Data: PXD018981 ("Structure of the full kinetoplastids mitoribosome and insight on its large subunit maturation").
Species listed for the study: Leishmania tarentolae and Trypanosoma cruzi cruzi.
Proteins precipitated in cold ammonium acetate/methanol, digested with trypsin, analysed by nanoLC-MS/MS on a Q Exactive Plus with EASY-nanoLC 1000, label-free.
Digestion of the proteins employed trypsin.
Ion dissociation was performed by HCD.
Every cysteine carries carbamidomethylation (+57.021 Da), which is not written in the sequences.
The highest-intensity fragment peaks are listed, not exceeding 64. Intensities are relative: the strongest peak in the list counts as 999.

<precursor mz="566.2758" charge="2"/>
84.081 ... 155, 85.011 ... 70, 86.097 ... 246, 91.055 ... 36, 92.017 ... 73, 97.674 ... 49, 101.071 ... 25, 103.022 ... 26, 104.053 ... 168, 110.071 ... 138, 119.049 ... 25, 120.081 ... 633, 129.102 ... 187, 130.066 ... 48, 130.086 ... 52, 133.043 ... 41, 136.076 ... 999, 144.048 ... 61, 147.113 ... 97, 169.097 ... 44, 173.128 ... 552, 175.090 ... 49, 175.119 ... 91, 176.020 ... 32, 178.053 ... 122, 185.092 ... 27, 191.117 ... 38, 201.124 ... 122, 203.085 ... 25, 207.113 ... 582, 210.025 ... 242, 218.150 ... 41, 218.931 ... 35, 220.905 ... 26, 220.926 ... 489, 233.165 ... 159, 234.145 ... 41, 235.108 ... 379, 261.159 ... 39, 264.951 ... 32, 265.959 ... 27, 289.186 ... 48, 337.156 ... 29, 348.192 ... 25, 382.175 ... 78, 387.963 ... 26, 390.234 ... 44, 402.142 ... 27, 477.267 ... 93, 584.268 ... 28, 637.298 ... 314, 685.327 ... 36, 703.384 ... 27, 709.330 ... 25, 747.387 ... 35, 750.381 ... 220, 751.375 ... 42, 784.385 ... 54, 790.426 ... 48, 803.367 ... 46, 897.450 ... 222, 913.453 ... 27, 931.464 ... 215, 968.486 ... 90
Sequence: YAFLCSTAAK
How sure: high, 90%
Runners-up: -
Elemental formula: C51H78N12O15S
Calculated monoisotopic mass: 1130.5430 Da
Precursor error: -5.3 ppm
Explained intensity: 60%
Bond coverage: 9 of 9
Source protein: Uncharacterized protein (LtaPh_2808600, A0A640KKI8)
Position in protein: 160-169
Species: Leishmania tarentolae
Residues the ladder does not order: none
Annotated peaks:
imm K-NH3	84.081
imm L/I	86.097
imm F	120.081
y1-H2O	129.102
y1-NH3	130.086
imm C(cam)	133.043
imm Y	136.076
y1	147.113
y2-NH3	201.124
a2	207.113
y2	218.150
FL-CO internal	233.165
b2	235.108
FL internal	261.159
y3	289.186
b3	382.175
y4	390.234
y5	477.267
y6	637.298
y7	750.381
y8	897.450
y9	968.486